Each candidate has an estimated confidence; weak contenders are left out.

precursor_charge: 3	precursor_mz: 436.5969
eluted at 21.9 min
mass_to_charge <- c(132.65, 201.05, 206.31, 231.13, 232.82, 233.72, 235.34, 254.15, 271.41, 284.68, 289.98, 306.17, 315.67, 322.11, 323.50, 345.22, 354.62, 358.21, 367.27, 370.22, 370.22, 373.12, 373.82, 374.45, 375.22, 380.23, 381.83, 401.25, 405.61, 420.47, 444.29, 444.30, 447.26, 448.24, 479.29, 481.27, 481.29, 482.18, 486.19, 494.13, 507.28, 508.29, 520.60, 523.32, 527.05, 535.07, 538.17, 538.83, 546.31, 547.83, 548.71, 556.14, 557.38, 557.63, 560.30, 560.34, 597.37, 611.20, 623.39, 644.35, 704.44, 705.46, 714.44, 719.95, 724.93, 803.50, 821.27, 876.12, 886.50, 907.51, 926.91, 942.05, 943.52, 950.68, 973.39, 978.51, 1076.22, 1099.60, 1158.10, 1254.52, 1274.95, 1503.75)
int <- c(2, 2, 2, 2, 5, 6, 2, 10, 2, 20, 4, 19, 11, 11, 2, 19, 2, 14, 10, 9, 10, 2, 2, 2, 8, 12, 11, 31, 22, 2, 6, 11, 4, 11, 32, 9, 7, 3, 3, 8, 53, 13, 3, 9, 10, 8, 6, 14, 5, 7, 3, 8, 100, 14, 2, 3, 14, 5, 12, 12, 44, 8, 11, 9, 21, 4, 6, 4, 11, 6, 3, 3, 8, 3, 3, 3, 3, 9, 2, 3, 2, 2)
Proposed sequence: NVRHPFLVGLR
Estimated probability: 99%
Formula: C60H98N20O13
Calculated monoisotopic mass: 1306.7622 Da
Precursor error: +5.1 ppm
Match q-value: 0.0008
Observed mass: 1306.769 Da
Peak identities: b4^2 254.15, y3 345.22, int PFL 358.21, b3 370.22, y7^2 401.25, y4 444.29, b4 507.28, y9^2 547.83, y5 557.38, y10^2 597.37, y6 704.44

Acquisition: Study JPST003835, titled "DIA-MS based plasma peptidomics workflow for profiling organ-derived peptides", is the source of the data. The sample analysed here came from Mus musculus. Sample conditions: material: liver; extract: endogenous peptide extract. The analysis was done without digesting the sample with a protease. The instrument in this experiment was timsTOF HT.